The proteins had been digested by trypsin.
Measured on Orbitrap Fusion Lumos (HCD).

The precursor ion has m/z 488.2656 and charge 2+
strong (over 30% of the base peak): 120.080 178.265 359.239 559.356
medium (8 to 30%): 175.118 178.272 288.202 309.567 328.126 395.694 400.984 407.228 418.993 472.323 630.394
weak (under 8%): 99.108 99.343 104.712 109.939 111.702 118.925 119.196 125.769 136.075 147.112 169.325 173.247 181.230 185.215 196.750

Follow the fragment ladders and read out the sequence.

The precursor m/z of 488.2656 at charge 2+ translates to a neutral mass of 974.517 Da.

Start at 19.018 (water plus a proton) and follow the y series from the C-terminus:
y1 175.118: +156.100 = R
y2 288.202: +113.084 = L/I
y3 359.239: +71.037 = A
y4 472.323: +113.084 = L/I
y5 559.356: +87.033 = S
y6 630.394: +71.038 = A
Between the last y ion and the whole peptide (MH+): 345.13 = a gap, not read here

Together the steps give <gap 345.13>ASLALR, with each open stretch written as its mass. L is written for L/I.

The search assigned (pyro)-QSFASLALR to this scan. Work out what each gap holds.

345.13 Da is (pyro)-QSF, whose residues add up to 345.132.
Its calculated mass is 974.519 Da, and the precursor gives 974.517.

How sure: high, 99%
Ion assignments:
175.118 y1
288.202 y2
359.239 y3
472.323 y4
559.356 y5
630.394 y6
328.126 b3-H2O
120.080 immonium F